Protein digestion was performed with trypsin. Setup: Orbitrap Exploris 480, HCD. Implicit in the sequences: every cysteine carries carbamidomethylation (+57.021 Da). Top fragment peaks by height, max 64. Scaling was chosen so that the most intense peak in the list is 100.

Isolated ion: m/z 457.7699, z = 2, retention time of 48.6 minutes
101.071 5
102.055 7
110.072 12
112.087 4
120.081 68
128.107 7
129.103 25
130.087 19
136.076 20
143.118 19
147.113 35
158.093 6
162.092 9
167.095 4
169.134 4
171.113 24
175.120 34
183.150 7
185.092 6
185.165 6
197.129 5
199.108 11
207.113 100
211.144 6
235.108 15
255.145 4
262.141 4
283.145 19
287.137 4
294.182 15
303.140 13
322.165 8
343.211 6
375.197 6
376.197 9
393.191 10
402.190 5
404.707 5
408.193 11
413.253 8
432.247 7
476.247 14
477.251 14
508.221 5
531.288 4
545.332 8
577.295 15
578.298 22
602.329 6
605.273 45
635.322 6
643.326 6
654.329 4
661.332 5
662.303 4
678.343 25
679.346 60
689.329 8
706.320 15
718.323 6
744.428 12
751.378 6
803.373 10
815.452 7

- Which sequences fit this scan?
  * VAAQLGLDK: 0.99

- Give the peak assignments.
  147.113 (y1), 262.141 (y2), 432.247 (y4), 545.332 (y5), 744.428 (y7), 171.113 (b2), 129.103 (y1-H2O), 130.087 (y1-NH3), 143.118 (a2), 101.071 (imm. Q)

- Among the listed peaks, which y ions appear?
  y1, y2, y4, y5 and y7.

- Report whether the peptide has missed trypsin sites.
  There are none.